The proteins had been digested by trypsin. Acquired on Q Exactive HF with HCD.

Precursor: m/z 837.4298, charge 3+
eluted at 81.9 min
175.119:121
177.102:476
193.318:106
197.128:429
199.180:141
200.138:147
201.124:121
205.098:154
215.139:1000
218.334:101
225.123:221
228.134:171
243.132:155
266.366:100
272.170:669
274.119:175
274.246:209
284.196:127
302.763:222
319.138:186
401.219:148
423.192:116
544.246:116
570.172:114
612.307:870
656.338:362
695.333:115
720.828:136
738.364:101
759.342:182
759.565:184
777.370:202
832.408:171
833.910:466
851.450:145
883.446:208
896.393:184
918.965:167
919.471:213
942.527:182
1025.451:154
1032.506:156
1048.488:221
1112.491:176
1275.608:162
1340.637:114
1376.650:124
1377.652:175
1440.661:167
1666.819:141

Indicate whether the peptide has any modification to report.
Affirmative: oxidation on M17.

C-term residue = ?
Arginine (R)

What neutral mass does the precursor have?
That works out to 2509.268 Da: (m/z − 1.00728) × 3.

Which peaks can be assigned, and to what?
215.14,a2
612.31,y5
272.17,y2
177.10,internal GF-CO
833.91,y14^2+
656.34,b6-H2O
225.12,b2-H2O
919.47,y16^2+ 13C
883.45,y15^2+
777.37,y13^2+
319.14,internal GFN
896.39,y7
759.34,y6
1112.49,y9
1377.65,y12-CH4SO 13C
832.41,y7-CH4SO
228.13,internal NL
1440.66,y12
918.97,y16^2+
1275.61,y11-CH4SO
243.13,b2
1025.45,y8
205.10,internal GF
401.22,y3
200.14,internal NL-CO
851.45,y15-CH4SO^2+
1666.82,y14
720.83,y12^2+
284.20,internal LAV
1376.65,y12-CH4SO
175.12,y1
201.12,internal LS
544.25,b5-NH3

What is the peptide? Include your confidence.
#1 EIGFNLAVLLTNLSEHM[Oxidation]PNEPR [99%]

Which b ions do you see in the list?
b2.

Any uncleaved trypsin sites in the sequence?
Zero.

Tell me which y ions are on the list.
y1, y2, y3, y5, y6, y7, y8, y9, y12, y13, y14, y15 and y16.